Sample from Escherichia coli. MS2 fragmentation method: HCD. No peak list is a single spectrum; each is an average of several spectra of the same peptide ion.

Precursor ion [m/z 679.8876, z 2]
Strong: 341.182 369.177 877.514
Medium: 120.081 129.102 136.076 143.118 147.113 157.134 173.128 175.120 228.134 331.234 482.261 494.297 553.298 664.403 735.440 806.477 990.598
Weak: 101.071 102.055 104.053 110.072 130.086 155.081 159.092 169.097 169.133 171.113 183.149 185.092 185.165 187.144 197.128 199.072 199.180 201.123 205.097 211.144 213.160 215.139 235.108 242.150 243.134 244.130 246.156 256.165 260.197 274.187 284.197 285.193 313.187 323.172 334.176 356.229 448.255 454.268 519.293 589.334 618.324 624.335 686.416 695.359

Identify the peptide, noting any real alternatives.
- Q[Gln->pyro-Glu]SGILAAAGIYALK | 99%

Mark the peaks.
341.182 (a4), 369.177 (b4), 877.514 (y9), 806.477 (y8), 482.261 (b5), 143.118 (internal GI-CO), 735.440 (y7), 990.598 (y10), 553.298 (b6), 664.403 (y6), 494.297 (y4), 129.102 (y1-H2O), 147.113 (y1), 136.076 (imm Y), 331.234 (y3), 260.197 (y2), 130.086 (y1-NH3), 454.268 (a5), 624.335 (b7), 171.113 (internal GI), 242.150 (internal AGI), 313.187 (internal AAGI), 334.176 (internal GIY), 235.108 (internal YA), 256.165 (internal LAA), 284.197 (internal GIL), 199.072 (b2)

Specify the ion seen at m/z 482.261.
The ion b5 gives the peak at m/z 482.261; it corresponds to the first 5 residues (QSGIL), charge 1+.